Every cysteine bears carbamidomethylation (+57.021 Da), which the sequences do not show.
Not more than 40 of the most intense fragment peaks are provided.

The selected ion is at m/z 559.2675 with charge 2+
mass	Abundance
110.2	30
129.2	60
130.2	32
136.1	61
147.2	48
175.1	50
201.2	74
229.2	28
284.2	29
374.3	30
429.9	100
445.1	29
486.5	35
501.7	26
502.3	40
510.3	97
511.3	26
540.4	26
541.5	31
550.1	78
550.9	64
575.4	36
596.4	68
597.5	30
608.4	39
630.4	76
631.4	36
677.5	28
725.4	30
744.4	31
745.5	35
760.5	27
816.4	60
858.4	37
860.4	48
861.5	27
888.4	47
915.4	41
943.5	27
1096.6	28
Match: DSVADPHNLK plus a sodium ion in place of a proton (+21.982 Da), site not determined [fairly high]
Fragment matches:
  110.2 immonium H
  129.2 y1-H2O+
  147.2 y1+
  175.1 a2+
  284.2 b3-H2O+
  374.3 y3+
  429.9 b8++
  486.5 b9++
  501.7 y9++
  510.3 b5+
  550.1 p-H2O++
  608.4 y5+
  744.4 b7+
  745.5 y6+
  816.4 y7+
  858.4 b8+
  915.4 y8+
  943.5 a9+

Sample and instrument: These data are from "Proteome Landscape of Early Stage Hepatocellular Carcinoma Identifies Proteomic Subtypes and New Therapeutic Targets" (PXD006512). The analysed material came from Homo sapiens. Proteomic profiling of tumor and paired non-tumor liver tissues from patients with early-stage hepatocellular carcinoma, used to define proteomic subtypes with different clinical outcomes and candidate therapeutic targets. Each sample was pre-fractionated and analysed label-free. The protease used was trypsin. Precursors were fragmented using HCD; instrument: Orbitrap Fusion. Fragment tolerance: 0.5 m/z.